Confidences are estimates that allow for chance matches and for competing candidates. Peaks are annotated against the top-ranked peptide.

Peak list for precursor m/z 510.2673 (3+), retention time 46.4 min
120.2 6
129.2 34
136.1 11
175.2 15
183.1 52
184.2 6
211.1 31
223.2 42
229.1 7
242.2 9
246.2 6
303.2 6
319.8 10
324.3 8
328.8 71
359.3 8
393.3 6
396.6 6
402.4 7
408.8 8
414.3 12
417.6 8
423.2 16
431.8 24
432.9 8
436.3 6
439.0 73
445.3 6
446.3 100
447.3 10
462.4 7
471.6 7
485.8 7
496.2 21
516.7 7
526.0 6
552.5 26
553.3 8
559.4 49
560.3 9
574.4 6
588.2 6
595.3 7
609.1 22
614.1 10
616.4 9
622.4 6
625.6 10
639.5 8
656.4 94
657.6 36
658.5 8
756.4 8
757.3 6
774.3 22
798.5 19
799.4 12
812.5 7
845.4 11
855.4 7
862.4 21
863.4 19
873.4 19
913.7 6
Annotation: y(1) at 175.2; y(2) at 246.2; y(3) at 359.3; y(4) at 446.3; y(5) at 559.4; y(6) at 656.4; y(6)^2 at 328.8; y(8) at 812.5; y(9) at 913.7; y(10)^2 at 526.0; b(3)^2 at 183.1; b(5) at 616.4; b(7) at 774.3; b(8) at 873.4; b(9)^2 at 485.8; y(2)-NH3 at 229.1; b(7)-H2O at 756.4; b(8)-H2O at 855.4; a(2) at 223.2; imm(Y) at 136.1; y(4) isotope at 447.3; y(5) isotope at 560.3; y(6) isotope at 657.6
Possible peptides:
* SYNNHTGVPLSLAR (0.99)
Modified residues: none
Calculated mass: 1527.7794 Da
Error: +0.4 ppm
Share of listed intensity explained: 53%
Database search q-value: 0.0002
Observed mass: 1527.780 Da
Order not shown by the fragments: S1-N3

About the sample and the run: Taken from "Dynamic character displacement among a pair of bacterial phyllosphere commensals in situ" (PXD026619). The study's record names Rhizobium sp. Leaf68 and Sphingomonas sp. Leaf257. Protease: trypsin. Instrument: Orbitrap Fusion; fragmentation: HCD. Low-resolution MS/MS; allow 0.5 m/z on fragment masses.